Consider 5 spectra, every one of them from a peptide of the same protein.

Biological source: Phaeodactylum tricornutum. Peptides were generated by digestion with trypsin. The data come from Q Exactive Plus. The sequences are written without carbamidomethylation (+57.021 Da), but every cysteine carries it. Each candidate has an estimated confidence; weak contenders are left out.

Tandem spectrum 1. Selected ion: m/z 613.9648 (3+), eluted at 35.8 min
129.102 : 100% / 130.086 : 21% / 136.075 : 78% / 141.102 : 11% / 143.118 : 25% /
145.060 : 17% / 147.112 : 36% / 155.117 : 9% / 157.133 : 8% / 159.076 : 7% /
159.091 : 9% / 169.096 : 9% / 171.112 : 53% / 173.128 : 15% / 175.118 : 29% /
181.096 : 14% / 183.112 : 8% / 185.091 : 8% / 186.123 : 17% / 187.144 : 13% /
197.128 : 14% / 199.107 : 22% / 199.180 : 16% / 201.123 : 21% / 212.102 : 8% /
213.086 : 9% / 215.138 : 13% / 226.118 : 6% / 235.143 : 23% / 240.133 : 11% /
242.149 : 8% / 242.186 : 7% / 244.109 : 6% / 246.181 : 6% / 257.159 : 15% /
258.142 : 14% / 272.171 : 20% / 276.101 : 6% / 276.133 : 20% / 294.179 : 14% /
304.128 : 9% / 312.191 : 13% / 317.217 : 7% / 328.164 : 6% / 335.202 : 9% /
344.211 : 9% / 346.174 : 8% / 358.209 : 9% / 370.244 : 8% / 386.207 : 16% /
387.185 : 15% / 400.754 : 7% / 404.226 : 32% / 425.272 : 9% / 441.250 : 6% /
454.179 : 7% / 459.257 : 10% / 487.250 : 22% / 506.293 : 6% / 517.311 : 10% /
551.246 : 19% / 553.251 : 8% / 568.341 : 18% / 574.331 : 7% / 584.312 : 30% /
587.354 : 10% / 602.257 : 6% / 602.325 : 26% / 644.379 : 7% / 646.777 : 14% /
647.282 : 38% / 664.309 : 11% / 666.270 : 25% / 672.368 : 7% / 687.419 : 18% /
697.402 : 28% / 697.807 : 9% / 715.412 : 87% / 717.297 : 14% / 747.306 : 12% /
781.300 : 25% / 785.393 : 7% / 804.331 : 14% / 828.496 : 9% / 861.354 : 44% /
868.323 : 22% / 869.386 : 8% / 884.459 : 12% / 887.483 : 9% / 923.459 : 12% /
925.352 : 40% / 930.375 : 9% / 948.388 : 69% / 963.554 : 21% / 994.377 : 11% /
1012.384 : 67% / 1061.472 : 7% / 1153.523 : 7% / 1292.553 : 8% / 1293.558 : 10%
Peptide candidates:
#1 AGKFPTLLSGSDDM(ox)QEK [firm, 99%]
Matched peaks:
* 147.112 = y(1)
* 551.246 = y(4)
* 666.270 = y(5)
* 781.300 = y(6)
* 868.323 = y(7)
* 925.352 = y(8)
* 1012.384 = y(9)
* 257.159 = b(3)
* 404.226 = b(4)
* 602.325 = b(6)
* 715.412 = b(7)
* 358.209 = b(7) 2+
* 828.496 = b(8)
* 129.102 = y(1)-H2O
* 130.086 = y(1)-NH3
* 258.142 = y(2)-H2O
* 386.207 = y(3)-H2O
* 387.185 = y(3)-NH3
* 487.250 = y(4)-CH4SO
* 717.297 = y(6)-CH4SO
* 804.331 = y(7)-CH4SO
* 861.354 = y(8)-CH4SO
* 454.179 = y(8)-H2O 2+
* 948.388 = y(9)-CH4SO
* 994.377 = y(9)-H2O
* 1061.472 = y(10)-CH4SO
* 240.133 = b(3)-NH3
* 584.312 = b(6)-H2O
* 697.402 = b(7)-H2O
* 574.331 = a(6)
* 687.419 = a(7)
* 294.179 = int(PTL-H2O)
* 312.191 = int(PTL)
* 328.164 = int(FPT-H2O)
* 346.174 = int(FPT)
* 425.272 = int(PTLL)
* 459.257 = int(FPTL)

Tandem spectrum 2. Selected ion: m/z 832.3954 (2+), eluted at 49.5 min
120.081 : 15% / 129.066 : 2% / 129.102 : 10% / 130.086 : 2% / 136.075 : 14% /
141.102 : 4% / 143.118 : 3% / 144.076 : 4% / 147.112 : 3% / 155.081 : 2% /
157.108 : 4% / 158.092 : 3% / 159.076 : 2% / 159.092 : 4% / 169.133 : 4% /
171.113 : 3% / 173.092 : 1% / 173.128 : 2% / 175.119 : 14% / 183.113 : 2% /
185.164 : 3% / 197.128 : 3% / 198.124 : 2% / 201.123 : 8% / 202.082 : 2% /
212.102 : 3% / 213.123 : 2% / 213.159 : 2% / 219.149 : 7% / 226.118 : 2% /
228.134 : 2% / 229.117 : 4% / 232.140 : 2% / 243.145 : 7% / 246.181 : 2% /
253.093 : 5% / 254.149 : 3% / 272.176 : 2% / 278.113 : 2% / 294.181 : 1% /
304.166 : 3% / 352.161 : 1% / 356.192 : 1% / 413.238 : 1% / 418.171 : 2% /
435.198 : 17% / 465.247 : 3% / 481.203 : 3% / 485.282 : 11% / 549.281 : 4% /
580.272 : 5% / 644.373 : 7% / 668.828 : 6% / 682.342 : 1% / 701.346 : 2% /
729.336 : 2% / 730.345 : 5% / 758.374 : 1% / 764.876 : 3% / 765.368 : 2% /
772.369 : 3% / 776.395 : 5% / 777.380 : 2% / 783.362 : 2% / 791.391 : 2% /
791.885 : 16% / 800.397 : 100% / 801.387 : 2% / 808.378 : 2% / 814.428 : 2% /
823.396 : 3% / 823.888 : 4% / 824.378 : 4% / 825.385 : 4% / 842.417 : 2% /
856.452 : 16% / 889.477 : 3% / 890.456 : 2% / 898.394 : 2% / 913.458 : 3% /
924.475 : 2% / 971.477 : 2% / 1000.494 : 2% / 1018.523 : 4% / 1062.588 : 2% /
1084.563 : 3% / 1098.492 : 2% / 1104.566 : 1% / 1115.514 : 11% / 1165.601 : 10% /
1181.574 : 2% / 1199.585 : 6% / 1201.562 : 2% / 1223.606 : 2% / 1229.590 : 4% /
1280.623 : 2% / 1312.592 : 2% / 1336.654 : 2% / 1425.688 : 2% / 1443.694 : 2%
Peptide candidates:
#1 RYDFFLASDNM(ox)IR [firm, 99%]
Matched peaks:
* 175.119 = y(1)
* 549.281 = y(4)
* 1229.590 = y(10)
* 435.198 = b(3)
* 729.336 = b(5)
* 842.417 = b(6)
* 913.458 = b(7)
* 1000.494 = b(8)
* 1115.514 = b(9)
* 157.108 = y(1)-H2O
* 158.092 = y(1)-NH3
* 485.282 = y(4)-CH4SO
* 758.374 = y(7)-CH4SO
* 1165.601 = y(10)-CH4SO
* 1280.623 = y(11)-CH4SO
* 1443.694 = y(12)-CH4SO
* 418.171 = b(3)-NH3
* 825.385 = b(6)-NH3
* 1098.492 = b(9)-NH3
* 1312.592 = b(11)-CH4SO
* 1425.688 = b(12)-CH4SO
* 814.428 = a(6)
* 800.397 = precursor-CH4SO 2+
* 823.396 = precursor-H2O 2+
* 823.888 = precursor-NH3 2+
* 120.081 = immonium F
* 136.075 = immonium Y

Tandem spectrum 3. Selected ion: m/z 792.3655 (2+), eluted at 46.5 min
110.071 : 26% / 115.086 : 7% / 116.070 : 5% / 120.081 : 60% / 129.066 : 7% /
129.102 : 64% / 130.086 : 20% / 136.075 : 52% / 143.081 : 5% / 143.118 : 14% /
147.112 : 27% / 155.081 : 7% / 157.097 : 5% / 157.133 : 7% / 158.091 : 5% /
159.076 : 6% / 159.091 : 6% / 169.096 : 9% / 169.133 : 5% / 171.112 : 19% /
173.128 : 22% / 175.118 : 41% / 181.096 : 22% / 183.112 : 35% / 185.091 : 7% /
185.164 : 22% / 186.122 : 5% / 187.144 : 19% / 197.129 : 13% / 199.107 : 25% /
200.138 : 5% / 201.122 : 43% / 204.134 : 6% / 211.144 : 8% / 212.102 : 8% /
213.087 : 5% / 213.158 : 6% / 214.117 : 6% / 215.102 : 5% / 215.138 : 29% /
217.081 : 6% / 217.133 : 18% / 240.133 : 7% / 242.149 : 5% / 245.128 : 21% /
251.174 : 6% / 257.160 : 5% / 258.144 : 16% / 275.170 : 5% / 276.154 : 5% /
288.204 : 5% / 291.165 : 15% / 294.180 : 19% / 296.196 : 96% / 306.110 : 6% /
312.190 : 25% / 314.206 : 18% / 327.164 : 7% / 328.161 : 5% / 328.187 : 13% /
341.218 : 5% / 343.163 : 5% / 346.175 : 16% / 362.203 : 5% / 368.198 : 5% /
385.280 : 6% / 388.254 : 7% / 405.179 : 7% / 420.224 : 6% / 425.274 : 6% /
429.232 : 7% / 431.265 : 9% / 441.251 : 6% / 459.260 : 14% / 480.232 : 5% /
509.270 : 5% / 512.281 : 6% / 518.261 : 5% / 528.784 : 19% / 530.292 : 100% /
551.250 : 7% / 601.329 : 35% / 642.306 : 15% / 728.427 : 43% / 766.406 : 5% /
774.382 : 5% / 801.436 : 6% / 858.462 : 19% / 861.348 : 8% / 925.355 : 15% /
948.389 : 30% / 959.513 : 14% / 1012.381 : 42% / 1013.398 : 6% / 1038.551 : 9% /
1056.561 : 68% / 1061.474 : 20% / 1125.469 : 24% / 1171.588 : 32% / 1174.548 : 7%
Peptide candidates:
#1 FPTLLSGSDDM(ox)QEK [firm, 99%]
Matched peaks:
* 147.112 = y(1)
* 276.154 = y(2)
* 551.250 = y(4)
* 925.355 = y(8)
* 1012.381 = y(9)
* 1125.469 = y(10)
* 245.128 = b(2)
* 346.175 = b(3)
* 459.260 = b(4)
* 129.102 = y(1)-H2O
* 130.086 = y(1)-NH3
* 258.144 = y(2)-H2O
* 948.389 = y(9)-CH4SO
* 1061.474 = y(10)-CH4SO
* 1174.548 = y(11)-CH4SO
* 328.161 = b(3)-H2O
* 441.251 = b(4)-H2O
* 217.133 = a(2)
* 431.265 = a(4)
* 120.081 = immonium F

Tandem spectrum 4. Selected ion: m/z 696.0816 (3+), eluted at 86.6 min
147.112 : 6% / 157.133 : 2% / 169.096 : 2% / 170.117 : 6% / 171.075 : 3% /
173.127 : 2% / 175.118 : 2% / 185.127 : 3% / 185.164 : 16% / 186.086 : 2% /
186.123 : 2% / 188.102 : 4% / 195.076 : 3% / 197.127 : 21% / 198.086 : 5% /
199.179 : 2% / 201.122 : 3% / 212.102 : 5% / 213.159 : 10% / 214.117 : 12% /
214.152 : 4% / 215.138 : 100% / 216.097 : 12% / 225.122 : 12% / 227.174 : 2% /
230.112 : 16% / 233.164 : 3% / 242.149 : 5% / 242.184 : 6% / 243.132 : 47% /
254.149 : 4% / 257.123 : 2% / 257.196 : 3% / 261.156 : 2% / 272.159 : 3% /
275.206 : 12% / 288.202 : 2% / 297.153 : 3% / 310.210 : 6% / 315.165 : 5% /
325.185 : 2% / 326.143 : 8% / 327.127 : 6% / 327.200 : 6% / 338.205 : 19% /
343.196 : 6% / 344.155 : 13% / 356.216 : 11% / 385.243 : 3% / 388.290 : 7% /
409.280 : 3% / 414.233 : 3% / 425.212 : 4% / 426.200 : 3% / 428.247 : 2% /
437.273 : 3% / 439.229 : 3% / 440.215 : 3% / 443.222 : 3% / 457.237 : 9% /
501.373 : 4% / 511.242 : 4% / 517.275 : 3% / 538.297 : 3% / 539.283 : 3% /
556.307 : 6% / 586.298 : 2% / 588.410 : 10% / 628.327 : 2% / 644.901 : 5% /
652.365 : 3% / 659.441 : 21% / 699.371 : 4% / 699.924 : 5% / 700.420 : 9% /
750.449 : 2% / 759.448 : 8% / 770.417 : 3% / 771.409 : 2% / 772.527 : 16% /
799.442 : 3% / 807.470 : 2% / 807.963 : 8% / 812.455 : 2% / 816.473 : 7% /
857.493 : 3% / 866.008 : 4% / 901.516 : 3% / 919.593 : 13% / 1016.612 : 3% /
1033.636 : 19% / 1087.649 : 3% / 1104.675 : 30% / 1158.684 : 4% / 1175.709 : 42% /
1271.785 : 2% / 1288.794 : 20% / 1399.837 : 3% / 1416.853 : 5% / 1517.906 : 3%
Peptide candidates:
#1 EIIVNTQLAANFLASLLKK [firm, 99%]
Matched peaks:
* 147.112 = y(1)
* 275.206 = y(2)
* 388.290 = y(3)
* 501.373 = y(4)
* 588.410 = y(5)
* 659.441 = y(6)
* 772.527 = y(7)
* 919.593 = y(8)
* 1033.636 = y(9)
* 1104.675 = y(10)
* 1175.709 = y(11)
* 1288.794 = y(12)
* 644.901 = y(12) 2+
* 1416.853 = y(13)
* 1517.906 = y(14)
* 759.448 = y(14) 2+
* 816.473 = y(15) 2+
* 866.008 = y(16) 2+
* 243.132 = b(2)
* 356.216 = b(3)
* 257.196 = y(2)-H2O
* 1016.612 = y(9)-NH3
* 1087.649 = y(10)-NH3
* 1158.684 = y(11)-NH3
* 699.924 = y(13)-H2O 2+
* 700.420 = y(13)-NH3 2+
* 750.449 = y(14)-H2O 2+
* 807.470 = y(15)-H2O 2+
* 807.963 = y(15)-NH3 2+
* 857.493 = y(16)-NH3 2+
* 225.122 = b(2)-H2O
* 338.205 = b(3)-H2O
* 437.273 = b(4)-H2O
* 652.365 = b(6)-H2O
* 215.138 = a(2)
* 157.133 = int(LA-CO)
* 173.127 = int(SL-CO)
* 185.127 = int(LA)
* 185.164 = int(IV-CO)
* 186.086 = int(AN)
* 186.123 = int(VN-CO)
* 188.102 = int(NT-CO)
* 198.086 = int(NT-H2O)
* 199.179 = int(II-CO)
* 201.122 = int(SL)
* 212.102 = int(TQ-H2O)
* 213.159 = int(IV)
* 214.117 = int(VN)
* 214.152 = int(QL-CO)
* 216.097 = int(NT)
* 227.174 = int(II)
* 230.112 = int(TQ)
* 233.164 = int(FL-CO)
* 242.149 = int(QL)
* 242.184 = int(LK)
* 254.149 = int(LAS-H2O)
* 257.123 = int(AAN)
* 261.156 = int(FL)
* 272.159 = int(LAS)
* 297.153 = int(VNT-H2O)
* 315.165 = int(VNT)
* 325.185 = int(TQL-H2O)
* 326.143 = int(NTQ-H2O)
* 327.200 = int(IVN)
* 343.196 = int(TQL)
* 344.155 = int(NTQ)
* 385.243 = int(LASL)
* 414.233 = int(TQLA)
* 428.247 = int(IVNT)
* 443.222 = int(VNTQ)
* 457.237 = int(NTQL)

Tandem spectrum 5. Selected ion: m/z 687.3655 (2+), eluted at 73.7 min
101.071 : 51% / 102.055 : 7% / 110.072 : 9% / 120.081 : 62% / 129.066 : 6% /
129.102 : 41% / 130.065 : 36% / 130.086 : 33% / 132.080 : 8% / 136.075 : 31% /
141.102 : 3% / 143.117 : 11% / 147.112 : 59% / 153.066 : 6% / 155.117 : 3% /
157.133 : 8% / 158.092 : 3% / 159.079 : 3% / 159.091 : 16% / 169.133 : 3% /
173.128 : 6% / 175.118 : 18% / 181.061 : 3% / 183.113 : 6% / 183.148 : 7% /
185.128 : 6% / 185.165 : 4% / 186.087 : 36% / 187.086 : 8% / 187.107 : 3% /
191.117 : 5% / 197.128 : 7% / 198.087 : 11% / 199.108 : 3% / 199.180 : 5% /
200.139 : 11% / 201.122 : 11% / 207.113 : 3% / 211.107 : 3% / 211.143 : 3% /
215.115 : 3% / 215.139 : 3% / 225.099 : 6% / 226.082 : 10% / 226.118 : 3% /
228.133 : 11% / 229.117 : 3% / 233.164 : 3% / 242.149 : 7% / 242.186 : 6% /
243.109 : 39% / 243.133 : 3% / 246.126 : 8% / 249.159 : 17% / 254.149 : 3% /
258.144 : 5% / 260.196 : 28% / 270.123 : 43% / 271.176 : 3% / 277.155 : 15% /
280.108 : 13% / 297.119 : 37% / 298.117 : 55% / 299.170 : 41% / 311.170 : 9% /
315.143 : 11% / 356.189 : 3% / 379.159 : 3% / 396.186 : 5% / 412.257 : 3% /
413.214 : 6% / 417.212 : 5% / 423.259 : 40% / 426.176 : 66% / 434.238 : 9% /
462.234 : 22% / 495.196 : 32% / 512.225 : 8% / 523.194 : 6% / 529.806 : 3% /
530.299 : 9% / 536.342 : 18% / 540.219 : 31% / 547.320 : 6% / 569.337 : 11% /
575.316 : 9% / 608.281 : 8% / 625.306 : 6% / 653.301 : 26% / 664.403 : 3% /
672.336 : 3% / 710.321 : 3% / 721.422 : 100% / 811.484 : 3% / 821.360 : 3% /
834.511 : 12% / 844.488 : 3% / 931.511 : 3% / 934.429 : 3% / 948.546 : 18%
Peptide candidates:
#1 (pyro)-QWQNIGQIYIK [firm, 99%]
Matched peaks:
* 147.112 = y(1)
* 260.196 = y(2)
* 423.259 = y(3)
* 536.342 = y(4)
* 664.403 = y(5)
* 721.422 = y(6)
* 834.511 = y(7)
* 948.546 = y(8)
* 298.117 = b(2)
* 426.176 = b(3)
* 540.219 = b(4)
* 653.301 = b(5)
* 710.321 = b(6)
* 129.102 = y(1)-H2O
* 130.086 = y(1)-NH3
* 242.186 = y(2)-H2O
* 530.299 = y(9)-NH3 2+
* 280.108 = b(2)-H2O
* 523.194 = b(4)-NH3
* 821.360 = b(7)-NH3
* 270.123 = a(2)
* 512.225 = a(4)
* 625.306 = a(5)
* 158.092 = int(GQ-CO)
* 186.087 = int(GQ)
* 200.139 = int(NI-CO)
* 215.115 = int(QN-CO)
* 228.133 = int(NI)
* 242.149 = int(QI)
* 243.109 = int(QN)
* 249.159 = int(IY-CO)
* 277.155 = int(IY)
* 299.170 = int(IGQ)
* 315.143 = int(WQ)
* 356.189 = int(QNI)
* 412.257 = int(IGQI)
* 413.214 = int(QNIG)
* 462.234 = int(GQIY)
* 101.071 = immonium Q
* 136.075 = immonium Y
* 159.091 = immonium W

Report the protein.
Ribosomal protein (PTTT1_LOCUS25626, A0A8J9X2Z5).

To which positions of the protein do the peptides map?
RYDFFLASDNMIR (117-129), AGKFPTLLSGSDDMQEK (142-158), FPTLLSGSDDMQEK (145-158), EIIVNTQLAANFLASLLKK (189-207), QWQNIGQIYIK (208-218).

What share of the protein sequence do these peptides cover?
In residues: 60 of 229, or 26%.